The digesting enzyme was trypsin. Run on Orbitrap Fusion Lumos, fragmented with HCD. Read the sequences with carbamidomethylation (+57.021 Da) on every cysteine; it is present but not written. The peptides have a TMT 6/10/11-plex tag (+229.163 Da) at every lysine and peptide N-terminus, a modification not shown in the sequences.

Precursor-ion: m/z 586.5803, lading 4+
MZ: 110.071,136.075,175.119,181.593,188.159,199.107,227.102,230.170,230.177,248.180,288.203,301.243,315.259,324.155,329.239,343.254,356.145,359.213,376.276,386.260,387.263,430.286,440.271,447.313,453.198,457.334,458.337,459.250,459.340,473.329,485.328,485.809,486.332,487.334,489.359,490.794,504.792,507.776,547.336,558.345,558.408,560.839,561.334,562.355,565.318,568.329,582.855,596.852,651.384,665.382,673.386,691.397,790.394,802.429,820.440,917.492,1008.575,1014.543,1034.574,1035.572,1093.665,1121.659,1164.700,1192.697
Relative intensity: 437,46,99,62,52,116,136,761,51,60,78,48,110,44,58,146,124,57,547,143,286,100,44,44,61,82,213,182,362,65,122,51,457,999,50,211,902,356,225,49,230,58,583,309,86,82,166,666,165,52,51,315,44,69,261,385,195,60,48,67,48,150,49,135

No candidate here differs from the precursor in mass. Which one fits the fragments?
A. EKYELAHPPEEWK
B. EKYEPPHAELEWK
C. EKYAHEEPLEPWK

Pick A, EKYELAHPPEEWK.

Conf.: 99%
Ion assignments:
110.071 → imm H
136.075 → imm Y
199.107 → int(PE-28)
227.102 → int(PE)
230.170 → whole tag
324.155 → int(PPE)
356.145 → int(PEE)
359.213 → b(1)
376.276 → y(1)
440.271 → b(3)^2+
453.198 → int(PPEE)
459.250 → y(5)^2+
504.792 → b(4)^2+
507.776 → y(6)^2+
561.334 → b(5)^2+
562.355 → y(2)
596.852 → b(6)^2+
665.382 → b(7)^2+
673.386 → y(3)-18
691.397 → y(3)
802.429 → y(4)-18
820.440 → y(4)
917.492 → y(5)
1008.575 → b(4)
1014.543 → y(6)
1093.665 → a(5)
1121.659 → b(5)
1164.700 → a(6)
1192.697 → b(6)